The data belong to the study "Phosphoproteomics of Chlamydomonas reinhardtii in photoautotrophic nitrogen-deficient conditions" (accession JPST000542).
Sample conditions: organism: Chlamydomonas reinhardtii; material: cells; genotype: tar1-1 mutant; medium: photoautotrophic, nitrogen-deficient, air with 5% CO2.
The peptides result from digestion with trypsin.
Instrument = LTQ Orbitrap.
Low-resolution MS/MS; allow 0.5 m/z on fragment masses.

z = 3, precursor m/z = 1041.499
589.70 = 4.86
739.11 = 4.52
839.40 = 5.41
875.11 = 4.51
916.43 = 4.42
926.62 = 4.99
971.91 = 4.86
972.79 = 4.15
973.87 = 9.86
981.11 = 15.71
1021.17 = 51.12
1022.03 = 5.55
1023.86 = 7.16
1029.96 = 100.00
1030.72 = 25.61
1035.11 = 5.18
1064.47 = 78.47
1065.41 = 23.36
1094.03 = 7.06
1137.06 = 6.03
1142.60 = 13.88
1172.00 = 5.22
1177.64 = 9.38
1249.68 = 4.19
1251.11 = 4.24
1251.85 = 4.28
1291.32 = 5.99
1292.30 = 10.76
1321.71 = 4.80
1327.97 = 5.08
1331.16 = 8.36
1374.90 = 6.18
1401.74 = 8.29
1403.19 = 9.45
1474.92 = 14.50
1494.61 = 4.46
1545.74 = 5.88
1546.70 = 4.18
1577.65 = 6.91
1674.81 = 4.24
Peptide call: IVYS(+79.97)PSLEHIALAAAGGTNLPGADTTAEM(+15.99)R
Estimated confidence: likely
Also possible: IVYSPS(+79.97)LEHIALAAAGGTNLPGADTTAEM(+15.99)R (long shot)
Localization is not certain.
Labelled peaks, assuming the first:
1029.96 b20^2 or b21-H3PO4^2
1064.47 y10
1021.17 b20-H2O^2
1065.41 y10 isotope
981.11 b20-H3PO4^2
1474.92 b29^2 or b13
1292.30 b26-H2O^2
973.87 b19^2
1177.64 y11
1094.03 b23-H3PO4^2
1577.65 y16
1545.74 b14
839.40 y7
1546.70 b14 isotope